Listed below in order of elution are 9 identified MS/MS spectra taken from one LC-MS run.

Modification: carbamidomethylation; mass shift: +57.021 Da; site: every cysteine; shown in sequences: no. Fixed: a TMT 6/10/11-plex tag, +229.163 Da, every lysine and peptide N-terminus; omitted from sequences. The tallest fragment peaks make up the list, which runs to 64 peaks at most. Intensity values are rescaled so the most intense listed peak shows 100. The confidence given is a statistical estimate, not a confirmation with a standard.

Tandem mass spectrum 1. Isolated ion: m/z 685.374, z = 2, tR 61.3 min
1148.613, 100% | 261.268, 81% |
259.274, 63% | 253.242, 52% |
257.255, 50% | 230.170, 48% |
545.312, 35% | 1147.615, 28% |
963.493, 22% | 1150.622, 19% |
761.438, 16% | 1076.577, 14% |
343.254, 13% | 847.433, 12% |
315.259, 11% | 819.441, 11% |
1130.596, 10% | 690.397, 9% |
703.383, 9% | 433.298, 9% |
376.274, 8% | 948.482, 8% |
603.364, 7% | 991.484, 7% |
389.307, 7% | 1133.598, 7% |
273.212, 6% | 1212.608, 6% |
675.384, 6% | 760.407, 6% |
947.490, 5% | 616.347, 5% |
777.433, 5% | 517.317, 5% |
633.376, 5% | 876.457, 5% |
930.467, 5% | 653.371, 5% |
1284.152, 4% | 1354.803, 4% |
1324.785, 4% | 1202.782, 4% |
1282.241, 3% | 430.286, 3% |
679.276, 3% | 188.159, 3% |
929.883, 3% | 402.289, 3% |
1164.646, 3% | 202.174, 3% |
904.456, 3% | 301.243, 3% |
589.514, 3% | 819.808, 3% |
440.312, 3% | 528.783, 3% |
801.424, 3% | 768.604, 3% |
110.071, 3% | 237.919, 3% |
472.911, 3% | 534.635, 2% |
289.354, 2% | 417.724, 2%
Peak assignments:
376.274 → y1 +K
343.254 → b1 +L
430.286 → b2 +S
545.312 → b3 +D
616.347 → b4 +A
703.383 → b5 +S
760.407 → b6 +G
847.433 → b7 +S
603.364 → y4-CH4SO
690.397 → y5-CH4SO
761.438 → y6-CH4SO
876.457 → y7-CH4SO
963.493 → y8-CH4SO
930.467 → b8-CH4SO
315.259 → a1
402.289 → a2
517.317 → a3
675.384 → a5
819.441 → a7
653.371 → p-CH4SO++
230.170 → cleaved tag
Best hit: LSDASGSM(ox)K, very likely
From protein: Actin-modulator (MGAL_10B002664, A0A8B6D0L8)
Residues: 279-287

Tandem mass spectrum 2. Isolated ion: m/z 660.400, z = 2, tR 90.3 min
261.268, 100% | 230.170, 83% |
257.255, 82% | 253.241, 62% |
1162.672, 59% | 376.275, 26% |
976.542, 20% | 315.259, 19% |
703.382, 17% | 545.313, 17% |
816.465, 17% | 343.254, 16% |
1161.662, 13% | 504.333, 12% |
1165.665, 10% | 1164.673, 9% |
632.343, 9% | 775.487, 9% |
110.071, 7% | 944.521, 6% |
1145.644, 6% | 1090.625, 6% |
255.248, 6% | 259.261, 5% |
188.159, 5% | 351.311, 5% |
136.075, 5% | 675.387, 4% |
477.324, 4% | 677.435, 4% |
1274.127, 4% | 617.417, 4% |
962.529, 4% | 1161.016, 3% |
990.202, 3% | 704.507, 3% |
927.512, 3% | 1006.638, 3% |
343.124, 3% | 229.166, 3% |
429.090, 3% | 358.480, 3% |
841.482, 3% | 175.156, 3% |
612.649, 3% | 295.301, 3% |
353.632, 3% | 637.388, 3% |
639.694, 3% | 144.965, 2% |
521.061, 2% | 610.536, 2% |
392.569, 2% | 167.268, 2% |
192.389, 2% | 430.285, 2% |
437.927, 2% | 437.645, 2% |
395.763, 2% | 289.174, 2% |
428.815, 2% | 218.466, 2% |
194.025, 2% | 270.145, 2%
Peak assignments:
376.275 → y1 +K
504.333 → y2 +Q
617.417 → y3 +I
775.487 → y5 +SA
343.254 → b1 +L
430.285 → b2 +S
545.313 → b3 +D
632.343 → b4 +S
703.382 → b5 +A
816.465 → b6 +I
944.521 → b7 +Q
315.259 → a1
675.387 → a5
230.170 → cleaved tag
Best hit: LSDSAIQK, near certain

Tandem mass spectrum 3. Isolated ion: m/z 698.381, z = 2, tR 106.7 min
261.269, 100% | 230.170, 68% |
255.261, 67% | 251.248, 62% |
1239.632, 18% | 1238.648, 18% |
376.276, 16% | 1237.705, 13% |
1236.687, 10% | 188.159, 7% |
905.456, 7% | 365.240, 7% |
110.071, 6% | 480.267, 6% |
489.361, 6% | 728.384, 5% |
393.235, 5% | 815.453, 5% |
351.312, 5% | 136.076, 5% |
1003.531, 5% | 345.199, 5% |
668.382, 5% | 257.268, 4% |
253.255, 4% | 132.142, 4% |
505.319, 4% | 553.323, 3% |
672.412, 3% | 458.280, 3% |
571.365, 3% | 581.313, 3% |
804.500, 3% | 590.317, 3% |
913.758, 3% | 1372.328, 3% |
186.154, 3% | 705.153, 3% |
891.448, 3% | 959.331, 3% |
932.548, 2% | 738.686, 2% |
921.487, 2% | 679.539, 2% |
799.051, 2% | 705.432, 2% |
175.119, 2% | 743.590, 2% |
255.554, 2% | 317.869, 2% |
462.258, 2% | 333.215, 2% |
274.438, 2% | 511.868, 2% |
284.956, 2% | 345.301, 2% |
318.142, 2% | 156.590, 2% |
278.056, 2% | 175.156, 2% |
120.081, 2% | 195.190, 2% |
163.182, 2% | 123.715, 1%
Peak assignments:
376.276 → y1 +K
505.319 → y2 +E
668.382 → y3 +Y
815.453 → y4 +F
1003.531 → y6 +ST
393.235 → b1 +Y
480.267 → b2 +S
581.313 → b3 +T
728.384 → b4 +F
891.448 → b5 +Y
462.258 → b2-H2O
365.240 → a1
553.323 → a3
120.081 → Imm-F
136.076 → Imm-Y
230.170 → cleaved tag
Best hit: YSTFYEK, very likely
From protein: Transmembrane protein 53 (MGAL_10B044550, A0A8B6BQS6)
Residues: 62-68

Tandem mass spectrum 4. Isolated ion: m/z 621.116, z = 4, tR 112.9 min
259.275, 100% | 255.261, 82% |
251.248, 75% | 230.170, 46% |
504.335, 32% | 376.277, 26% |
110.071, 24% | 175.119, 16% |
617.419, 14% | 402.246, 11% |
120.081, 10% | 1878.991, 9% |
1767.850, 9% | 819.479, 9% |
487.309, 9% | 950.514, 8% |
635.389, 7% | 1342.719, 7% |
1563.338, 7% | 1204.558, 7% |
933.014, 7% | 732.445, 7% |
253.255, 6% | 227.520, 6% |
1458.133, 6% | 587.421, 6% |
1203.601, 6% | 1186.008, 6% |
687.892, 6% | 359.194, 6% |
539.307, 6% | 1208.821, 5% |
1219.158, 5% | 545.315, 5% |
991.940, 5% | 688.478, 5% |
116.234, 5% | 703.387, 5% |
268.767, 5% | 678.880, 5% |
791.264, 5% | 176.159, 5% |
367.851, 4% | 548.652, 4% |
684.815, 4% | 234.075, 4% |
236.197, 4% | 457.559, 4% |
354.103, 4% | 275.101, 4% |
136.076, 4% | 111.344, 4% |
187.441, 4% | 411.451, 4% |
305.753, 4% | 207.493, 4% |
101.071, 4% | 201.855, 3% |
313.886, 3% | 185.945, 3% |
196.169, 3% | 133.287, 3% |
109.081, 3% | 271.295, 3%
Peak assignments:
376.277 → y1 +K
504.335 → y2 +Q
617.419 → y3 +L
732.445 → y4 +D
819.479 → y5 +S
950.514 → y6 +M
587.421 → b1 +K
688.478 → b2 +T
933.014 → b10++
487.309 → y2-NH3
101.071 → Imm-Q
230.170 → cleaved tag
Best hit: KTEKDELMSDLQK, near certain
From protein: Programmed cell death 6-interacting protein (MGAL_10B068196, A0A8B6D9E3)
Residues: 702-714

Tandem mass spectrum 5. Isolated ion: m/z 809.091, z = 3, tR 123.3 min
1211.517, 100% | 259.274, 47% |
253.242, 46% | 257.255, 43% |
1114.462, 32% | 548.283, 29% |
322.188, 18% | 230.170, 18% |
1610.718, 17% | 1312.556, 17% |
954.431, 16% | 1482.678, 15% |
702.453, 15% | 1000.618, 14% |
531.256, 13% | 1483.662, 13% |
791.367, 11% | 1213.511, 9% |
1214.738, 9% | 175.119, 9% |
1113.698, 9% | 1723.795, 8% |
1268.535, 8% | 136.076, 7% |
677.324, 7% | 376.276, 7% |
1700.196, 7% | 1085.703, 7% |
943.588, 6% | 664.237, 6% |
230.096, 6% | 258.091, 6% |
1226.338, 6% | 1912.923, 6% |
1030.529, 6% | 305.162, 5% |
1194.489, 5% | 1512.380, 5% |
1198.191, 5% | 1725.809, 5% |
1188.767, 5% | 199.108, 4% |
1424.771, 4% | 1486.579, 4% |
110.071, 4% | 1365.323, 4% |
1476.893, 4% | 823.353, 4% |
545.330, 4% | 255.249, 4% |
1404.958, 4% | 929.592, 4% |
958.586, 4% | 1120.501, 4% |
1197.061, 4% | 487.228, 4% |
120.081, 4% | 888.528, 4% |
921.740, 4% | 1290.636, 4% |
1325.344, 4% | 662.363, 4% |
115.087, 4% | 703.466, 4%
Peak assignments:
175.119 → y1 +R
322.188 → y2 +F
548.283 → y4 +PE
677.324 → y5 +E
791.367 → y6 +N
954.431 → y7 +Y
1114.462 → y8 +C
1211.517 → y9 +P
1312.556 → y10 +T
1482.678 → y12 +GL
1610.718 → y13 +Q
1723.795 → y14 +I
702.453 → b2 +KD
943.588 → b4 +IQ
1000.618 → b5 +G
1113.698 → b6 +L
1214.738 → b7 +T
305.162 → y2-NH3
531.256 → y4-NH3
1194.489 → y9-NH3
1085.703 → a6
199.108 → internal-TP
230.096 → internal-PC-CO
258.091 → internal-PC
664.237 → internal-PCYNE
120.081 → Imm-F
136.076 → Imm-Y
230.170 → cleaved tag
Best hit: KDIQGLTPCYNEPEFR, near certain
From protein: Uncharacterized protein (MGAL_10B007154, A0A8B6E653)
Residues: 98-113

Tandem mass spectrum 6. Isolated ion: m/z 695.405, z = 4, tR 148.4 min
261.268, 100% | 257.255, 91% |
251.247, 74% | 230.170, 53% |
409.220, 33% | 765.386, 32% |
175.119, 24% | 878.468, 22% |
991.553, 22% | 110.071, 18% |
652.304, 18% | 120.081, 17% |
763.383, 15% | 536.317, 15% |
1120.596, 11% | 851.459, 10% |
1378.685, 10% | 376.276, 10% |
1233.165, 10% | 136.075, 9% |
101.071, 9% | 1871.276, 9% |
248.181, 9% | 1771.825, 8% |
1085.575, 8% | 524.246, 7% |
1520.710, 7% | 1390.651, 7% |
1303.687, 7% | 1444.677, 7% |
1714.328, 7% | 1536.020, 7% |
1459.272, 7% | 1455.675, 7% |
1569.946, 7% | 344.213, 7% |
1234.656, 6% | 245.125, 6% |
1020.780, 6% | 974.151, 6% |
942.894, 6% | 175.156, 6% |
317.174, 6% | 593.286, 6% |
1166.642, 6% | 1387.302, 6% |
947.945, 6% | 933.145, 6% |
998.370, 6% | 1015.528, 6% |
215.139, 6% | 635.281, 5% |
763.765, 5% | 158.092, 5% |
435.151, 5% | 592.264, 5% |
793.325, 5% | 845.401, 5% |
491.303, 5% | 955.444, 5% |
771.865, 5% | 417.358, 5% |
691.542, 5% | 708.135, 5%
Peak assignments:
175.119 → y1 +R
409.220 → y3 +FS
524.246 → y4 +D
652.304 → y5 +Q
765.386 → y6 +L
878.468 → y7 +L
991.553 → y8 +L
1120.596 → y9 +E
1378.685 → y11 +EE
344.213 → b1 +N
158.092 → y1-NH3
245.125 → y2-NH3
635.281 → y5-NH3
101.071 → Imm-Q
120.081 → Imm-F
230.170 → cleaved tag
Best hit: NKQLTKEEELLLQDFSR, near certain
From protein: Translocon-associated protein subunit gamma (MGAL_10B067768, A0A8B6G4D1)
Residues: 8-24

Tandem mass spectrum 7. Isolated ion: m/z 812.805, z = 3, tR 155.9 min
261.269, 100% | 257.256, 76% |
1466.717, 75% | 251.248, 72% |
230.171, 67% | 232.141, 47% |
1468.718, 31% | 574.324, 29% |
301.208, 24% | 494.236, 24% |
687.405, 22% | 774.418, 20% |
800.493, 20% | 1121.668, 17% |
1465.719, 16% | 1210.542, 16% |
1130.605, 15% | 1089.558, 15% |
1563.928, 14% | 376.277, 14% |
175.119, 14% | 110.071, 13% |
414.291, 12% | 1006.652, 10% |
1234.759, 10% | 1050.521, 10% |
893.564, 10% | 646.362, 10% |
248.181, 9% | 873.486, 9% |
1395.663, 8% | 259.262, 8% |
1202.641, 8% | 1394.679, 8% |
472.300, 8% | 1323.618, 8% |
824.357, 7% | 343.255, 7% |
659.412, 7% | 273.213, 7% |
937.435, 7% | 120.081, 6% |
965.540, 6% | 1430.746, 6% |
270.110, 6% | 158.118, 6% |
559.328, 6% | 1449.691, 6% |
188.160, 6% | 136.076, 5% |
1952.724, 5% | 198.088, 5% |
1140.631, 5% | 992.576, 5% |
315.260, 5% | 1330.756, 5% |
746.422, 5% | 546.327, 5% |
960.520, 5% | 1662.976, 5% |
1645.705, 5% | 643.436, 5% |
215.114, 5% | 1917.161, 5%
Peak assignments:
376.277 → y1 +K
893.564 → y3 +CK
1006.652 → y4 +L
1121.668 → y5 +D
1234.759 → y6 +I
1563.928 → y9 +SEL
1662.976 → y10 +V
343.255 → b1 +L
472.300 → b2 +E
559.328 → b3 +S
646.362 → b4 +S
774.418 → b5 +Q
873.486 → b6 +V
960.520 → b7 +S
1089.558 → b8 +E
1202.641 → b9 +L
1430.746 → b11 +ID
315.260 → a1
746.422 → a5
230.171 → cleaved tag
Best hit: LESSQVSELIDLCKK, near certain
From protein: Mitochondrial proton/calcium exchanger protein (MGAL_10B055056, A0A8B6GYG8)
Residues: 736-750

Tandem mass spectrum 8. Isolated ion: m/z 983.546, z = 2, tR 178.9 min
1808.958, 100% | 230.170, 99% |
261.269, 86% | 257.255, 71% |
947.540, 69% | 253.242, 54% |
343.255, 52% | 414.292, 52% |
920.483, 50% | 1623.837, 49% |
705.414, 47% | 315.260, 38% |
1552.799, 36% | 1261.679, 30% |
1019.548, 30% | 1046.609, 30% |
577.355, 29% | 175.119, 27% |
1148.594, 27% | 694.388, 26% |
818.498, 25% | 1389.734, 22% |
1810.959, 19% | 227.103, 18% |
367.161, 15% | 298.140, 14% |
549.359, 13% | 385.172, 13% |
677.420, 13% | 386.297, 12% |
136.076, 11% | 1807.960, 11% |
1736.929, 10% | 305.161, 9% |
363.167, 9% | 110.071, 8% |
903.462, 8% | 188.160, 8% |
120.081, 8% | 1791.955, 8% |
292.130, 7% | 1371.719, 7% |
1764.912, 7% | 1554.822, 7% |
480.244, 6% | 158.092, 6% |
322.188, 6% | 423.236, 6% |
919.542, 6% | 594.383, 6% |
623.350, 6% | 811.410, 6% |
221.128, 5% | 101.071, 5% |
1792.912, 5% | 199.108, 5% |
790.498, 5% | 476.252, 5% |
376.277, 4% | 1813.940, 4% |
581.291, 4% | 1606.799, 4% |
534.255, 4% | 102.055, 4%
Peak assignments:
175.119 → y1 +R
322.188 → y2 +F
423.236 → y3 +T
623.350 → y5 +SI
694.388 → y6 +A
920.483 → y8 +PE
1019.548 → y9 +V
1148.594 → y10 +E
1261.679 → y11 +L
1389.734 → y12 +Q
1552.799 → y13 +Y
1623.837 → y14 +A
343.255 → b1 +L
414.292 → b2 +A
577.355 → b3 +Y
705.414 → b4 +Q
818.498 → b5 +L
947.540 → b6 +E
1046.609 → b7 +V
158.092 → y1-NH3
305.161 → y2-NH3
903.462 → y8-NH3
1371.719 → y12-H2O
1606.799 → y14-NH3
315.260 → a1
386.297 → a2
549.359 → a3
677.420 → a4
790.498 → a5
919.542 → a6
199.108 → internal-PE-CO
227.103 → internal-PE
292.130 → internal-YQ
298.140 → internal-PEA
363.167 → internal-AYQ
385.172 → internal-PEAS
476.252 → internal-AYQL
534.255 → internal-YQLE
101.071 → Imm-Q
102.055 → Imm-E
120.081 → Imm-F
136.076 → Imm-Y
230.170 → cleaved tag
Best hit: LAYQLEVPEASITFR, near certain
From protein: Mitochondrial import receptor subunit TOM40 (MGAL_10B074369, A0A8B6EVJ7)
Residues: 278-292

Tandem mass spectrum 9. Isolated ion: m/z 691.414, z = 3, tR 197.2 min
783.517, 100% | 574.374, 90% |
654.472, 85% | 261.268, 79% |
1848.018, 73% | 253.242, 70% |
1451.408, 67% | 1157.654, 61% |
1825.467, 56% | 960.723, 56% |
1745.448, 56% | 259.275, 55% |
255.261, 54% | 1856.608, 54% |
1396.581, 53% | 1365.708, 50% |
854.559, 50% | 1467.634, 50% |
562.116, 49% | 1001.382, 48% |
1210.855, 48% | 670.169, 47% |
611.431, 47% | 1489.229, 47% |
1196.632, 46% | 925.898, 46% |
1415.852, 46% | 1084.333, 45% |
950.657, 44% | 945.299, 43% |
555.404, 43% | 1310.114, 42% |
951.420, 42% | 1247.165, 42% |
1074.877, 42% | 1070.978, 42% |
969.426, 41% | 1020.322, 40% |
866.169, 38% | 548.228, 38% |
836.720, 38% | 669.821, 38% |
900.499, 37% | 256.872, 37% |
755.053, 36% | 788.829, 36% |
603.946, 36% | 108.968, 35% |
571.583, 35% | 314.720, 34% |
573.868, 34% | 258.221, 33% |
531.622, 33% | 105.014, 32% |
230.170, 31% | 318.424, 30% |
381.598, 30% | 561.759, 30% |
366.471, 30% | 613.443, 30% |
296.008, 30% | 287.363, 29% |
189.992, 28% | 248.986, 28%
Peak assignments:
574.374 → y3 +PTK
555.404 → b3 +IVL
654.472 → b4 +V
783.517 → b5 +E
854.559 → b6 +A
1157.654 → b9 +STD
230.170 → cleaved tag
Best hit: IVLVEASTDLLDPTK, very likely
From protein: Calponin-homology (CH) domain-containing protein (MGAL_10B049291, A0A8B6DES3)
Residues: 2019-2033

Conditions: The material is from Mytilus galloprovincialis. Experimental condition: run type: fraction series; material: gills; mixed conditions: control, solvent control (acetone) and TDCPP 10 µg/L at 7 and 28 days; extract: high pH reversed-phase peptide fraction; fraction: fraction 5. enzyme=trypsin. Recorded on LTQ Orbitrap Elite.